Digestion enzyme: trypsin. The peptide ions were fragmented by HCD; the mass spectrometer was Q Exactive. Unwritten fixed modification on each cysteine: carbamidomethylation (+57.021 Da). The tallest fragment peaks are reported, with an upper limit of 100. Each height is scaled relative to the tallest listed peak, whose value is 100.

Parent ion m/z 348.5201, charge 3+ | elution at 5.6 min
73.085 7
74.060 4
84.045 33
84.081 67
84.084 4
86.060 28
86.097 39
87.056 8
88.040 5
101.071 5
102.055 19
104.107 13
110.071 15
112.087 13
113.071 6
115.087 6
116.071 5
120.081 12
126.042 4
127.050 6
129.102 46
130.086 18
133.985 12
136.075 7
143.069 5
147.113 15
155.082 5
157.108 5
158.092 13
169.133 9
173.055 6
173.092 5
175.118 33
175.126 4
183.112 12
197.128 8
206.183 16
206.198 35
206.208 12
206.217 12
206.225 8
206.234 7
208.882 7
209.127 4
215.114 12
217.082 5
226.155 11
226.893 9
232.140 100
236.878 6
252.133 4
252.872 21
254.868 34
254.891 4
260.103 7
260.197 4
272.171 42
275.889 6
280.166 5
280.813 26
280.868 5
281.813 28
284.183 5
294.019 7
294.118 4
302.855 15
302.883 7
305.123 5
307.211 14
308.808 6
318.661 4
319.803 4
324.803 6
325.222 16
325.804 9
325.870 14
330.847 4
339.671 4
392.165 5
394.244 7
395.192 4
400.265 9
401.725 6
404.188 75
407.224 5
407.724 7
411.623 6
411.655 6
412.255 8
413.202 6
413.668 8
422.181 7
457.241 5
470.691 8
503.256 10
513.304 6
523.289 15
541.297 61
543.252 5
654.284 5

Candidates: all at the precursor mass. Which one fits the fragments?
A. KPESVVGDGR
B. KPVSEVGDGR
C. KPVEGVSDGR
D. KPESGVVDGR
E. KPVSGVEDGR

B, i.e. KPVSEVGDGR.

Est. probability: 0.99
Matched peaks: imm(E-18) = 84.045; imm(K-17) = 84.081; imm(D) = 88.040; imm(E) = 102.055; imm(R-17) = 112.087; y1-18 = 157.108; y1-17 = 158.092; y1 = 175.118; b2-17 = 209.127; y2-17 = 215.114; b2 = 226.155; y2 = 232.140; y5^2 = 252.133; b3-18 = 307.211; b3 = 325.222; b4-18 = 394.244; y4 = 404.188; b4 = 412.255; internal-PVSE = 413.202; y5 = 503.256; a5 = 513.304; b5-18 = 523.289; b5 = 541.297